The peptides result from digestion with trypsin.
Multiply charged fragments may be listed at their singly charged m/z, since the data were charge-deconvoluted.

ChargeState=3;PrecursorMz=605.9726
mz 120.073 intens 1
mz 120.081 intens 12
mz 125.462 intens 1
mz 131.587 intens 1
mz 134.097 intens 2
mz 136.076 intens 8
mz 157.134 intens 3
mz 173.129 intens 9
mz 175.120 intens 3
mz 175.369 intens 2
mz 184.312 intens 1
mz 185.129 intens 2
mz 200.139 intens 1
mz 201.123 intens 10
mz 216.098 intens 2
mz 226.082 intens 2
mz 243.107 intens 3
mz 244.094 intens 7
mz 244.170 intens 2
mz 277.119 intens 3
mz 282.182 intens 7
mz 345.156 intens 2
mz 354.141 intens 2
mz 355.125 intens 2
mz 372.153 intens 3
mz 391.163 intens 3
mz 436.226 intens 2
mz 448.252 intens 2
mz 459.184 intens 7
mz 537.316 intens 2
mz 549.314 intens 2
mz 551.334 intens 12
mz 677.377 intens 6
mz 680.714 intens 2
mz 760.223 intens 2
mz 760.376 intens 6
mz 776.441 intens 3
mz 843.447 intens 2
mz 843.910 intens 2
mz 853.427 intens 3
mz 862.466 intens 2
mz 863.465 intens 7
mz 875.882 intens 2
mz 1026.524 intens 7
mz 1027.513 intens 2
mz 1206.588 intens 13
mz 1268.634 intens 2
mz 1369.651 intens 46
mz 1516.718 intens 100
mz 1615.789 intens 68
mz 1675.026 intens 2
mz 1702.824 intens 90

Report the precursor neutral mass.
1814.896 Da, which is the difference m/z − 1.00728 multiplied by 3.

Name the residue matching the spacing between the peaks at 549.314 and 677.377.
The peaks are 128.063 apart, matching glutamine (Q) with residue mass 128.059.

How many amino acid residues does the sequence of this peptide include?
Residues: 14.

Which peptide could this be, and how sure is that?
LSVFYEREDQIFNR, probable, 95%

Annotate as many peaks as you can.
175.120: y1+; 436.226: y3+; 549.314: y4+; 677.377: y5+; 1206.588: y9+; 1369.651: y10+; 1516.718: y11+; 1615.789: y12+; 1702.824: y13+; 201.123: b2+; 282.182: b3-H2O+; 173.129: a2+; 216.098: int. DQ-CO; 244.094: int. DQ; 120.081: immonium F; 136.076: immonium Y